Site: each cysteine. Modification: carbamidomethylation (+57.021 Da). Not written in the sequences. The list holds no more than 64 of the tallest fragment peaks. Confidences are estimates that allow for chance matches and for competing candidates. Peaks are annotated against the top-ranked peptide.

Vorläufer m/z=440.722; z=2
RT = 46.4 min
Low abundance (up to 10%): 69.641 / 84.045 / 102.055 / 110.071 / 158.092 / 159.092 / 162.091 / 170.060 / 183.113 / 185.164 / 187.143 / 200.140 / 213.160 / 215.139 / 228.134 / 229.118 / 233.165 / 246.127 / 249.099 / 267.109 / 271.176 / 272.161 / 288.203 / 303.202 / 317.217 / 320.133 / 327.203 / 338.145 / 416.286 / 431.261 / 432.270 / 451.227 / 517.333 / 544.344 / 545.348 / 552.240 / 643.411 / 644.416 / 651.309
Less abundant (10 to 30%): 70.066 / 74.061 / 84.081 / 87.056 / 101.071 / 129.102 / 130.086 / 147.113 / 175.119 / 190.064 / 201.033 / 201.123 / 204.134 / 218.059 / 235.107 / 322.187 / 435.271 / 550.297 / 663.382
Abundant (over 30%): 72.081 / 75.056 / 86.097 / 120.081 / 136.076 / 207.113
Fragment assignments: imm L/I (86.097), imm F (120.081), y1-NH3 (158.092), y1 (175.119), a2 (190.064), b2 (218.059), y2-NH3 (271.176), y2 (288.203), y3 (435.271), y4 (550.297), y5 (663.382)
Peptide call: GCLDFLR (0.99)
Calculated mass: 879.4273 Da | Share of listed intensity explained: 32% | Bonds covered: 5 of 6 | From protein: Threonine--tRNA ligase 1, cytoplasmic (TARS1, P26639) | Protein positions: 478-484 | Organism: Homo sapiens

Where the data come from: Taxonomy: Homo sapiens. Digestion was done with trypsin. Instrument: Q Exactive; fragmentation: HCD.